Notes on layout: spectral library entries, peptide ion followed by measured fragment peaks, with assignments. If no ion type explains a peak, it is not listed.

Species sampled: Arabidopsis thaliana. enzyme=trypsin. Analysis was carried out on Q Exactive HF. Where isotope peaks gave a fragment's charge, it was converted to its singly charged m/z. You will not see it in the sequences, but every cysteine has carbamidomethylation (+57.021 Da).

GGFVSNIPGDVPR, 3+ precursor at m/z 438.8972
(115.051 2) "b2+"
(120.081 28) "imm(F)"
(155.082 2) "internal PG"
(159.113 2) "internal VS-CO"
(175.119 6) "y1+"
(187.108 2) "internal VS"
(197.128 1) "internal VP"
(202.082 7) "internal SN"
(219.149 4) "internal FV-CO"
(247.144 2) "internal FV"
(255.144 4) "y2-NH3+"
(262.118 11) "b3+"
(270.108 3) "internal PGD"
(272.173 9) "y2+"
(301.150 3) "internal VSN"
(333.192 3) "a4+"
(361.186 4) "b4+"
(371.240 14) "y3+"
(430.210 2) "b5-H2O+"
(448.218 3) "b5+"
(486.268 4) "y4+"
(543.287 19) "y5+"
(545.239 2) "b6-NH3+"
(562.271 2) "b6+"
(640.341 100) "y6+"
Estimated confidence: firm, 99%

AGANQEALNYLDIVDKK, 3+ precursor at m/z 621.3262
(129.066 30) "b2+"
(129.102 62) "y1-H2O+"
(130.086 22) "y1-NH3+"
(136.076 100) "imm(Y)"
(147.113 33) "y1+"
(275.207 34) "y2+"
(489.305 21) "y4+"
(717.414 78) "y6+"
(869.410 24) "b9+"
(1107.604 21) "y9+"
(1220.685 32) "y10+"
(1291.726 43) "y11+"
(1420.758 32) "y12+"
(1530.802 34) "y13-H2O+"
(1662.862 24) "y14+"
Estimated confidence: firm, 99%